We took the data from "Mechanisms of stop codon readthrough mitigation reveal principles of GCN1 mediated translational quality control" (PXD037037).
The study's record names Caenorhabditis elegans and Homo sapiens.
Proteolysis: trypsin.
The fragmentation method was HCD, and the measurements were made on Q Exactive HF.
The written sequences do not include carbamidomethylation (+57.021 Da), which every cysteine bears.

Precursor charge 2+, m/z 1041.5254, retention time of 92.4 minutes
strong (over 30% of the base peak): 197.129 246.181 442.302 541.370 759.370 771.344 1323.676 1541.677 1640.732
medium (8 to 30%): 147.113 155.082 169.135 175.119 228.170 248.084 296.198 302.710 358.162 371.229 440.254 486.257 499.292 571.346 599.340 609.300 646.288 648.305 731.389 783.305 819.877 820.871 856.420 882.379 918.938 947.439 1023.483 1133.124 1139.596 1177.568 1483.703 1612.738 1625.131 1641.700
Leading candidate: KLEDICPSTHNMDVPVVK, almost certain, 99%
PTMs: only the fixed ones
Chemical formula: C89H148N24O29S2
Calculated mass: 2081.0285 Da
Bonds covered: 11 of 17
Measured neutral mass: 2081.036 Da
Marked peaks: 147.113 = y(1) | 169.135 = int. VP-CO | 197.129 = int. VP | 228.170 = y(2)-H2O | 246.181 = y(2) | 296.198 = int. VPV | 358.162 = int. LED | 371.229 = b(3) | 442.302 = y(4) | 486.257 = b(4) | 541.370 = y(5) | 571.346 = a(5) | 599.340 = b(5) | 648.305 = b(11)^2 | 759.370 = b(6) | 771.344 = b(13)^2 | 820.871 = b(14)^2 | 856.420 = b(7) | 918.938 = b(16)^2 | 1139.596 = y(10) | 1323.676 = y(12) | 1483.703 = y(13) | 1541.677 = b(13) | 1612.738 = a(14) | 1640.732 = b(14)